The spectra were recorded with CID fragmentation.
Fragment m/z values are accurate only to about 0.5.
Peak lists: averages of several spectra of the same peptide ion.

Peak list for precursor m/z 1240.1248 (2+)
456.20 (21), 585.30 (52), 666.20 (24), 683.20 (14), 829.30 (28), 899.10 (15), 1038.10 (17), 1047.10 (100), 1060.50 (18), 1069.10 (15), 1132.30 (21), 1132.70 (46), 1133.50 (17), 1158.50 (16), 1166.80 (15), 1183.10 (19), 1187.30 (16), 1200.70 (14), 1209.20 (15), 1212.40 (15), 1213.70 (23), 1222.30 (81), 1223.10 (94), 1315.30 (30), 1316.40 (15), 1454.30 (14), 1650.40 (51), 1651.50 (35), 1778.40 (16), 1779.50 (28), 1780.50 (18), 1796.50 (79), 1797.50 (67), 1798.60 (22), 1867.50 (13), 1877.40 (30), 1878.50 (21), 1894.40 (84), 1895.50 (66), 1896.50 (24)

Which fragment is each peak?
  456.20 y4+
  585.30 y5+ +E
  829.30 y7+ +ED
  1187.30 y10+ +SRD
  1315.30 y12+ +GA
  1796.50 y17+
  899.10 y17++
  1867.50 y18+ +A
  1047.10 y20++ +PQ
  1132.70 y22++ +GN
  1183.10 y23++ +T
  1650.40 b17+
  1779.50 b18+ +E
  1894.40 b19+ +D
  1166.80 b23++
  666.20 b7-NH3+
  1877.40 b19-NH3+
  683.20 b7+ or y6-NH3+
  1316.40 y12+ iso1
  1651.50 b17+ iso1
  1780.50 b18+ iso1
  1797.50 y17+ iso1
  1878.50 b19-NH3+ iso1
  1895.50 b19+ iso1

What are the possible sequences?
NTGNPQAPGTLIGASRDEDELPVK
Confidence: almost certain, 99%